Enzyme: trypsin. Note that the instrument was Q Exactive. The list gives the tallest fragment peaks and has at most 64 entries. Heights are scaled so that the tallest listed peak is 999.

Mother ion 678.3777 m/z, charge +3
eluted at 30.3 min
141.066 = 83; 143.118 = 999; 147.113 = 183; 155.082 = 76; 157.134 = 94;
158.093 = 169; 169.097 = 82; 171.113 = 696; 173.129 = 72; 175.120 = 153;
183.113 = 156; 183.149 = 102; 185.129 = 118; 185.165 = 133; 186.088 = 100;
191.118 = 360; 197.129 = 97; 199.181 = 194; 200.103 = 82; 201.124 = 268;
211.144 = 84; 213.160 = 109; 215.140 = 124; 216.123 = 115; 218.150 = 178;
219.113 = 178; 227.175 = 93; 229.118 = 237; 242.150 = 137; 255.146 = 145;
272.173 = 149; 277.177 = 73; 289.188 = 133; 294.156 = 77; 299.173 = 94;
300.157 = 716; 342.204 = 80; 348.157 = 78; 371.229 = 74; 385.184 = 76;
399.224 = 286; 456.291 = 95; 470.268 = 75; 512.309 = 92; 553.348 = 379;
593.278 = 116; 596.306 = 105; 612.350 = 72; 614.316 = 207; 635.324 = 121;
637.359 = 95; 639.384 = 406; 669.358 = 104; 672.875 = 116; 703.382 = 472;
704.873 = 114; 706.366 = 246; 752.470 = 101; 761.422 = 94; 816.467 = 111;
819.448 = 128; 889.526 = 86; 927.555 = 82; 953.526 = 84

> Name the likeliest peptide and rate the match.
GIEVIIAGAGGAAHLPGM(ox)LAAK, 99%

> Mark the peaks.
143.12 → a(2)
147.11 → y(1)
155.08 → int. PG
157.13 → int. IA-28
171.11 → b(2)
183.15 → int. LP-28
185.13 → int. IA
185.17 → int. VI-28
186.09 → int. GAG
199.18 → int. II-28
200.10 → int. AGA
201.12 → y(2)-17
211.14 → int. LP
213.16 → int. VI
218.15 → y(2)
227.18 → int. II
229.12 → int. EV
242.15 → int. IAG
289.19 → y(3)
300.16 → b(3)
342.20 → int. IEV
371.23 → a(4)
399.22 → b(4)
512.31 → b(5)
637.36 → y(15)-64^2
639.38 → y(7)-64
669.36 → y(15)^2
672.88 → y(16)-64^2
703.38 → y(7)
704.87 → y(16)^2
752.47 → y(8)-64
761.42 → y(17)^2
816.47 → y(8)
889.53 → y(9)-64
953.53 → y(9)